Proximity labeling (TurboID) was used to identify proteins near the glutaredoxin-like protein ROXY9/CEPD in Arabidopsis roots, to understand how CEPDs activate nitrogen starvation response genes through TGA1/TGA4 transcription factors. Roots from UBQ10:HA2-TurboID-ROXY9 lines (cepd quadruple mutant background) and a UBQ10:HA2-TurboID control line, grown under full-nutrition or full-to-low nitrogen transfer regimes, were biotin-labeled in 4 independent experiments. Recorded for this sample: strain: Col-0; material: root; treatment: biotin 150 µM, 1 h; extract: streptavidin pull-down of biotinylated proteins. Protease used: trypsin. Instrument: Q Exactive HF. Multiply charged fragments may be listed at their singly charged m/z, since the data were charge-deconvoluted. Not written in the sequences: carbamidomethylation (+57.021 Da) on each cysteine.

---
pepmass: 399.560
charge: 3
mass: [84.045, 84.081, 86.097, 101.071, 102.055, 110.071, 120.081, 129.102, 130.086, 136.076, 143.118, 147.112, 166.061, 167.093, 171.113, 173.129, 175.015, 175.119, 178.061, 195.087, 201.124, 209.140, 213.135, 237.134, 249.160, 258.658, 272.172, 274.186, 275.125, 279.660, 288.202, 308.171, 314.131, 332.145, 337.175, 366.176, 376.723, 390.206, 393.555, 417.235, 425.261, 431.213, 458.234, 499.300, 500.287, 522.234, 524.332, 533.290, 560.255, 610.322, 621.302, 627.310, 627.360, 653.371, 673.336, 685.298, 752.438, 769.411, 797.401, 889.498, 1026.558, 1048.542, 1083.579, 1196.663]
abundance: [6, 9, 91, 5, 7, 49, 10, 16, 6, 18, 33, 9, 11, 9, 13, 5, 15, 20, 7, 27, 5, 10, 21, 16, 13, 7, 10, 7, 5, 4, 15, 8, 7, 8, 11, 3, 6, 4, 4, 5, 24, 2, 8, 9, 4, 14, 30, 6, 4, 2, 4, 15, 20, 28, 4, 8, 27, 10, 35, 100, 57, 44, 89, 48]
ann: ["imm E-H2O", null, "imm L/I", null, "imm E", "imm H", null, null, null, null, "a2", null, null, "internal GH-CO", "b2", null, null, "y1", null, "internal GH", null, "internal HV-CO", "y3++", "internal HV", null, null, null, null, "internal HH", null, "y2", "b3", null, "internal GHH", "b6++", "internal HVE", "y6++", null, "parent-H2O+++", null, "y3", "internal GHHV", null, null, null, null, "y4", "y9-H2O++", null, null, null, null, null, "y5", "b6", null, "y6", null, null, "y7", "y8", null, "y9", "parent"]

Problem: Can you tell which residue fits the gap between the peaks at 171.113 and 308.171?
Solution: The two peaks differ by 137.058; this matches histidine (H), residue mass 137.059.

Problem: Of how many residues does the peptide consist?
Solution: Number of residues: 10.

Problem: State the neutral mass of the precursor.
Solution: The neutral mass is 1195.658 Da, from (m/z − 1.00728) × 3.

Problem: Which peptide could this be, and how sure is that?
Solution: IGHHVEVHLR
Match confidence: 0.99

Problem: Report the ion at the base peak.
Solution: The peak at m/z 889.498 is assigned to y7, which represents the last 7 residues (HVEVHLR), charge 1+.

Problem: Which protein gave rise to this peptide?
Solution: Polyadenylate-binding protein-interacting protein 4 (CID4, Q94AM9), residues 57 to 66; it is shared, with other genes numbering 3.